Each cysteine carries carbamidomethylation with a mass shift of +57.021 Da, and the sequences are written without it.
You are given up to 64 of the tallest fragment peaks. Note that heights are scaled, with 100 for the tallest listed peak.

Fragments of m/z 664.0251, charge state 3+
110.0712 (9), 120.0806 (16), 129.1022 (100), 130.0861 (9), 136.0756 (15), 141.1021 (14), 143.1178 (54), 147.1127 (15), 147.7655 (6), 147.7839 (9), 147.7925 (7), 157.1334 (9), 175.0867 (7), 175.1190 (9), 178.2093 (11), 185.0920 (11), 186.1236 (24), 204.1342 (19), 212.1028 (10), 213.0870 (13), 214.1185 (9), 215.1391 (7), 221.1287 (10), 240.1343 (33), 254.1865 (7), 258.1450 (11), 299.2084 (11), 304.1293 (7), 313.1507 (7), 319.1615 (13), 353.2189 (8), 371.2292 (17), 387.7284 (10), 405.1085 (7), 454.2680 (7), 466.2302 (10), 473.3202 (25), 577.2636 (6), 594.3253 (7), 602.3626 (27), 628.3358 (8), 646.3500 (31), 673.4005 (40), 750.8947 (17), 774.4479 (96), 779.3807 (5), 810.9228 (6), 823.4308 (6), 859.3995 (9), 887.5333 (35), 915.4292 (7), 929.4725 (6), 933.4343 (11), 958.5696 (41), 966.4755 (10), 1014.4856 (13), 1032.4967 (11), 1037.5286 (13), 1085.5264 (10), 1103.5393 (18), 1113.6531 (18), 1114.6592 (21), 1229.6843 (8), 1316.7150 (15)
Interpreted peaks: y1-H2O 129.10, y1-NH3 130.09, y1 147.11, int. IT 215.14, b2-H2O 240.13, b2 258.15, int. TW(+15.99) 304.13, b3-H2O 353.22, b3 371.23, y7 2+ 387.73, b4-H2O 454.27, y4 473.32, y5 602.36, y6 673.40, y14-H2O 2+ 750.89, y7 774.45, b15-NH3 2+ 779.38, y8 887.53, b8-H2O 915.43, b8 933.43, y9 958.57, b9-H2O 1014.49, b9 1032.50, b10-H2O 1085.53, b10 1103.54, y11 1114.66, y12 1229.68, y13 1316.72
Call: EKITW(+15.99)SDGVAITAEGIRK (confidence 0.99)
Mods: oxidation on W5; Precursor error: +0.2 ppm; Measured neutral mass: 1989.053 Da; Order not fixed by the main ion series: E1-K2, T4-W5, G15-R17

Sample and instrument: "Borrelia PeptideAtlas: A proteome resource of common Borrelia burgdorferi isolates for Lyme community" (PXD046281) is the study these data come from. The sample derives from Borreliella burgdorferi. Sample conditions: run type: fraction series; strain: B31-5A4; extract: total proteome, high pH reversed-phase fractionation; fraction: fraction 5.